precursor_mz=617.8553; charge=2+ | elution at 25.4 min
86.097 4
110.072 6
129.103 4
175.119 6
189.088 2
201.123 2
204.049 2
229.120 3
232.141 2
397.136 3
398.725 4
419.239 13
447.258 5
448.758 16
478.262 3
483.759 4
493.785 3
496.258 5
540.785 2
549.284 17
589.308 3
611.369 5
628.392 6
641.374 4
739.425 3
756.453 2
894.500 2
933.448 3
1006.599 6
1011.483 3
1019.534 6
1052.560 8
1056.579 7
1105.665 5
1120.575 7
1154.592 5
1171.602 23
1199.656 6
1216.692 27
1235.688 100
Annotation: {"y1 +R": 175.119, "y5": 628.392, "y6 +Q": 756.453, "y7²⁺ +H": 447.258, "y8 +L": 1006.599, "y9 +V": 1105.665, "b2 +EV": 229.120, "y5-NH3": 611.369, "y6-NH3": 739.425, "b5-H2O": 589.308, "a2": 201.123, "immonium L/I": 86.097, "immonium H": 110.072}
Assignment: EVLHQPVRTR
How sure: near certain, 99%
Modifications: none
Molecular formula: C53H91N19O15
Monoisotopic mass: 1233.6942 Da
Precursor mass error: +1.5 ppm
Bond coverage: 6 of 9
From protein: E3 ubiquitin-protein ligase RNF125 (RNF125, Q96EQ8)
Residues: 42-51
Species: Homo sapiens
Precursor neutral mass: 1233.696 Da
Residues whose order the peaks leave open: P6-T9

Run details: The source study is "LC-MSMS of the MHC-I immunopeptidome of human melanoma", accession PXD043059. Sample organism: Homo sapiens. Recorded for this sample: extract: MHC class I immunoprecipitated peptides. Take into account that no protease digestion was applied to these peptides. Instrument for these spectra: orbitrap.